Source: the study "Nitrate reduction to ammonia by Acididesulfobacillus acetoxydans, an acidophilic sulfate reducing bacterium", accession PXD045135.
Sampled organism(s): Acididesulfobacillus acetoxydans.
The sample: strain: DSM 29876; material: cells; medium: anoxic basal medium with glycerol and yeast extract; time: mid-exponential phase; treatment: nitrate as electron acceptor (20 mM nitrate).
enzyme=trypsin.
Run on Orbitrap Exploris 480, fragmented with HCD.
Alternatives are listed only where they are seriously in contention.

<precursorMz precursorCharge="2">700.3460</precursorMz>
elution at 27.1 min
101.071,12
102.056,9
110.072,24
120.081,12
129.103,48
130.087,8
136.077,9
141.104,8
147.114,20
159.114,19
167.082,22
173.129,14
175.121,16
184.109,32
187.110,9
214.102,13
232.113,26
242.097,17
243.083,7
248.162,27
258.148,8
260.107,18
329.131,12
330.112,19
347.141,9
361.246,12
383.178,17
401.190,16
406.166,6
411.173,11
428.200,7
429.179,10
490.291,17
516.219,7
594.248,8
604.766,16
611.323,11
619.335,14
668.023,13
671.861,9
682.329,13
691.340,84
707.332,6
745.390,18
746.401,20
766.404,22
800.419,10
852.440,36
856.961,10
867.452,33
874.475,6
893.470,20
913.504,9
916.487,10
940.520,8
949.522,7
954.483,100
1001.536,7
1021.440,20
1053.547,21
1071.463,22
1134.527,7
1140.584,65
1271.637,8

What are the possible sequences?
QMSVSTFEEITK
Certainty: 99%
Close rivals: nothing close

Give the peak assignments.
101.071 -> a1; 102.056 -> imm E; 120.081 -> imm F; 129.103 -> y1-H2O; 130.087 -> y1-NH3; 147.114 -> y1; 159.114 -> internal SV-CO; 187.110 -> internal SV; 232.113 -> a2; 242.097 -> b2-H2O; 243.083 -> b2-NH3; 248.162 -> y2; 260.107 -> b2; 329.131 -> b3-H2O; 330.112 -> b3-NH3; 347.141 -> b3; 361.246 -> y3; 406.166 -> internal FEE; 428.200 -> b4-H2O; 429.179 -> b4-NH3; 490.291 -> y4; 516.219 -> b5-NH3; 619.335 -> y5; 691.340 -> p-H2O²⁺; 766.404 -> y6; 867.452 -> y7; 954.483 -> y8; 1021.440 -> b9-H2O; 1053.547 -> y9; 1134.527 -> b10-H2O; 1140.584 -> y10; 1271.637 -> y11

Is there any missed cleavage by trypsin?
It has none.

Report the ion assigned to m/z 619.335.
At m/z 619.335: y5, corresponding to the last 5 residues (EEITK), charge 1+.

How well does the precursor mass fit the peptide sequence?
We calculate m/z 700.3423, so the error is +5.3 ppm.

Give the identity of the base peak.
m/z 954.483 is labelled y8, which refers to the last 8 residues (STFEEITK), charge 1+.